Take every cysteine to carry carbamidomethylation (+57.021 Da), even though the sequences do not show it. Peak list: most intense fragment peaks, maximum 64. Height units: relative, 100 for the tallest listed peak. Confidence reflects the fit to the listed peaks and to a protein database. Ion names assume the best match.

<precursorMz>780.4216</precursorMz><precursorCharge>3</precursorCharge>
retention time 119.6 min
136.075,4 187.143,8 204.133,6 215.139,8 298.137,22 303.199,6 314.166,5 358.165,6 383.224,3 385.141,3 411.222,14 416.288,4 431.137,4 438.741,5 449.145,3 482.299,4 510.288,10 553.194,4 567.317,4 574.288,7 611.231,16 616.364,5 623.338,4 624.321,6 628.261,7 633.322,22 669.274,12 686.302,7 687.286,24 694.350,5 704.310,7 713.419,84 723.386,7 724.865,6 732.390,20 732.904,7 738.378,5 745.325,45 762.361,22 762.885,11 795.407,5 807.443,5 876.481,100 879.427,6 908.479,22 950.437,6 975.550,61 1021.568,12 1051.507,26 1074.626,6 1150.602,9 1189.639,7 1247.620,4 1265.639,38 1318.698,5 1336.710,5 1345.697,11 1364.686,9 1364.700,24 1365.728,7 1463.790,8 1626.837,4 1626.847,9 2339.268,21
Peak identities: y2+ +GK = 204.133 | y3+ +V = 303.199 | y4+ +I = 416.288 | y6+ +AE = 616.364 | y7+ +P = 713.419 | y8+ +Y = 876.481 | y8++ = 438.741 | y9+ +V = 975.550 | y10+ +V = 1074.626 | y11+ +D = 1189.639 | y12+ +E = 1318.698 | b2+ +TL = 215.139 | b7+ = 738.378 | b8+ +G = 795.407 | b9+ +I = 908.479 | b10+ +L = 1021.568 | b11+ +E = 1150.602 | b12+ +D = 1265.639 | b12++ = 633.322 | b13+ +V = 1364.700 | b14+ +V = 1463.790 | b14++ = 732.390 | b15+ +Y = 1626.837 | b12-H2O+ = 1247.620 | b12-H2O++ = 624.321 | b14-H2O++ = 723.386 | a2+ = 187.143 | a13+ = 1336.710 | int PAE = 298.137 | int PAEI = 411.222 | int PAEIV = 510.288 | int PAEIVG = 567.317 | Y immonium = 136.075
Candidates: {"TLTAVHDGILEDVVYPAEIVGK": 0.75, "TLTAVHDGLLEDVVYPAEIVGK": 0.25}

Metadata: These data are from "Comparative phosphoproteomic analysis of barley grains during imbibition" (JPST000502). Digest: trypsin. Run on TripleTOF 5600.